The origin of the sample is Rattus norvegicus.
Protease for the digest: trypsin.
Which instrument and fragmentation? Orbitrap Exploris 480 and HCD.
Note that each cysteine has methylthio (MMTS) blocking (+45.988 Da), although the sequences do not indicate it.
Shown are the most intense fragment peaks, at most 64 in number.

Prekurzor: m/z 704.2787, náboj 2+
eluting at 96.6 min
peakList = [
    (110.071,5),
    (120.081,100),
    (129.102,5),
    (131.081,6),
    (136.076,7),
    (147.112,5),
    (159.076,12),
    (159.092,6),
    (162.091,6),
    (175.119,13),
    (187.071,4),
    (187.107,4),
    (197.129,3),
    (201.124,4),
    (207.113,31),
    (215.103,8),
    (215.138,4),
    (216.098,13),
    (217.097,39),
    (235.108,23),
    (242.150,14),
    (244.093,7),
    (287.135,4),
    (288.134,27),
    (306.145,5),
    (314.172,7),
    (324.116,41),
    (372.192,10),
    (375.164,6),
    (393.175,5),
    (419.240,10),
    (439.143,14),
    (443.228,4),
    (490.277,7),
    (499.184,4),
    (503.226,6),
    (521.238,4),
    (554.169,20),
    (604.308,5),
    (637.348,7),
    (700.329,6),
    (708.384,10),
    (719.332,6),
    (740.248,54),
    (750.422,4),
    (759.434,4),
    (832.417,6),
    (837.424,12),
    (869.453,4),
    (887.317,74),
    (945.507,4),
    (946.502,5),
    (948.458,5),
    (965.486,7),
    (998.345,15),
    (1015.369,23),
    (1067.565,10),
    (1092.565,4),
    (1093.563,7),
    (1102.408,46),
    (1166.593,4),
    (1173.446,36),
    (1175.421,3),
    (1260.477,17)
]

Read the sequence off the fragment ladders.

Since the precursor at m/z 704.2787 has charge 2+, its neutral mass is 1406.543 Da.

y ladder, read from the C-terminal end, beginning with water plus a proton (19.018):
y1 175.119: +156.101 = R
y2 324.116: +148.997 = C(+45.99)
y3 439.143: +115.027 = D
y4 554.169: +115.026 = D
y5 740.248: +186.079 = W
y6 887.317: +147.069 = F
y7 1015.369: +128.052 = Q
y8 1102.408: +87.039 = S
y9 1173.446: +71.038 = A
y10 1260.477: +87.031 = S
Intact peptide (MH+) less the final y ion: 147.07 = F

b series, reading in from the N-terminus, initial value a proton (1.007):
b2 235.108: +234.101 = a gap consistent with A + Y, or F + S, or H + P
b3 306.145: +71.037 = A
b4 393.175: +87.030 = S
b5 521.238: +128.063 = Q

The peptide matched here is FSASQFWDDCR; its mass is calculated as 1406.538 Da.

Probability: 99%
Identified fragments:
imm F 120.08
internal SA-CO 131.08
internal SA 159.08
imm W 159.09
y1 175.12
a2 207.11
internal SQ 216.10
b2-H2O 217.10
b2 235.11
internal ASQ 287.14
b3-H2O 288.13
b3 306.15
y2 324.12
b4-H2O 375.16
b4 393.18
y3 439.14
y7-H2O++ 499.18
b5-H2O 503.23
b5 521.24
y4 554.17
y5 740.25
y6 887.32
y7-NH3 998.35
y7 1015.37
y8 1102.41
y9 1173.45
y10 1260.48